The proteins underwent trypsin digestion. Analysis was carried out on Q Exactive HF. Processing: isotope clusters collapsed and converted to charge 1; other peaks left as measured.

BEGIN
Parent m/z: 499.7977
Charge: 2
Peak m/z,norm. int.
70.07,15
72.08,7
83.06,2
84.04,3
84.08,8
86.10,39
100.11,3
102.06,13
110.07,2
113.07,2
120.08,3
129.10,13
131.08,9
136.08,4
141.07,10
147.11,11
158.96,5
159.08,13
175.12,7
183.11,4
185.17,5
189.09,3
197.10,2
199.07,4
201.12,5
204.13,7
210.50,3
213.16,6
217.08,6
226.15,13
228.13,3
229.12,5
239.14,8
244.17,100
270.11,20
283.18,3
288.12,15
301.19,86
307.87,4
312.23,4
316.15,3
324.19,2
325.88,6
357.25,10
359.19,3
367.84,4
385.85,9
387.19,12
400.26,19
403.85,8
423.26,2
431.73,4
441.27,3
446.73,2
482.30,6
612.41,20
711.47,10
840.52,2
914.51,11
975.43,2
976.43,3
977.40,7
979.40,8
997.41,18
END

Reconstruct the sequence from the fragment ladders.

A precursor at m/z 499.7977 with charge 2+ means a neutral mass of 997.581 Da.

From a start of water plus a proton (19.018), the y ions read from the C-terminal end:
y1 147.11: +128.09 = K
y2 204.13: +57.02 = G
y3 301.19: +97.06 = P
y4 400.26: +99.07 = V
y6 612.41: +212.15 = maybe L/I + V; order not shown
y7 711.47: +99.06 = V
y8 840.52: +129.05 = E
Step from the final y ion to the whole peptide (MH+): 158.07 = maybe A + S, or G + T; order not shown

The b ladder begins at 1.007 (a proton) and is read from the N-terminus:
b2 159.08: +158.07 = maybe A + S, or G + T; order not shown
b3 288.12: +129.04 = E
b4 387.19: +99.07 = V

That gives (158.07 Da)EV(212.15 Da)VPGK; these steps do not settle the rest.

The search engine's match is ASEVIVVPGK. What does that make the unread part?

The gap of 158.07 is AS, calculated 158.069.
The gap of 212.15 is IV, calculated 212.152.
Peptide mass: 997.581 Da (calculated).

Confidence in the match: near certain, 99%
Peak identities: 147.11 [y1], 204.13 [y2], 301.19 [y3], 400.26 [y4], 612.41 [y6], 711.47 [y7], 840.52 [y8], 159.08 [b2], 288.12 [b3], 387.19 [b4], 129.10 [y1-H2O], 283.18 [y3-H2O], 482.30 [y5-NH3], 141.07 [b2-H2O], 270.11 [b3-H2O], 131.08 [a2], 359.19 [a4], 185.17 [internal VI-CO], 189.09 [internal SE-CO], 199.07 [internal SE-H2O], 201.12 [internal EV-CO], 213.16 [internal VI], 217.08 [internal SE], 229.12 [internal EV], 312.23 [internal VIV], 316.15 [internal SEV], 441.27 [internal EVIV], 70.07 [Imm-P], 72.08 [Imm-V], 84.04 [Imm-E-H2O], 84.08 [Imm-K-NH3], 86.10 [Imm-L/I], 102.06 [Imm-E]